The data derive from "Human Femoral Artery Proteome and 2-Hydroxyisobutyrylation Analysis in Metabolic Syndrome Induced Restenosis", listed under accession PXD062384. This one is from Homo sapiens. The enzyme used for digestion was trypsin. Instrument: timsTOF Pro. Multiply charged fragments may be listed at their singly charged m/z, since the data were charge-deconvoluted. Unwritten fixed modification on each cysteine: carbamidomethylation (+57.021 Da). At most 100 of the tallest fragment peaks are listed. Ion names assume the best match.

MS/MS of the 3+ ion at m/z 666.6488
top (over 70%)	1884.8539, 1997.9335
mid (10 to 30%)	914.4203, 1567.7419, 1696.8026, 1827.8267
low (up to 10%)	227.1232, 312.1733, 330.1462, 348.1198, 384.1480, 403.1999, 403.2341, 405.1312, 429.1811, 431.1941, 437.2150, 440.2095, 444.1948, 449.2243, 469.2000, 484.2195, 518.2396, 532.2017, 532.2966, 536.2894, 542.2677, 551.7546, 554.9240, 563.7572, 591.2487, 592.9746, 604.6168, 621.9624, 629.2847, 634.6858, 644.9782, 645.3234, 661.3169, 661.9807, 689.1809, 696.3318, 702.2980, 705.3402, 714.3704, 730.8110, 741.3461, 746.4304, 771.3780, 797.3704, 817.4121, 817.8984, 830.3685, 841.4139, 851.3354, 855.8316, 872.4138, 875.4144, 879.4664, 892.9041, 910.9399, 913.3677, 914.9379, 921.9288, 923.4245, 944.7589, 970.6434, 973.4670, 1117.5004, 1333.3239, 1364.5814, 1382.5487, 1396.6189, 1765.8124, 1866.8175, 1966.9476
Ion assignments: y6 at 771.3780, y7 at 872.4138, y8 at 973.4670, y9++ at 551.7546, y12++ at 705.3402, y14 at 1567.7419, y15 at 1696.8026, y16 at 1827.8267, y16++ at 914.4203, y17 at 1884.8539, b4 at 431.1941, b11++ at 563.7572, y12-H2O++ at 696.3318, y17-H2O at 1866.8175, b8-H2O at 741.3461, a4 at 403.1999, parent at 1997.9335, internal MES at 348.1198, internal GIHE at 437.2150
Sequence: IGMESAGIHETTYNSIM[Oxidation]K (high)
PTMs: oxidation on M17; Mass error: +0.6 ppm; Bonds covered: 9 of 17; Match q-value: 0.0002; Measured neutral mass: 1996.925 Da; Order not fixed by the main ion series: S5-A6, G7-H9, Y13-K18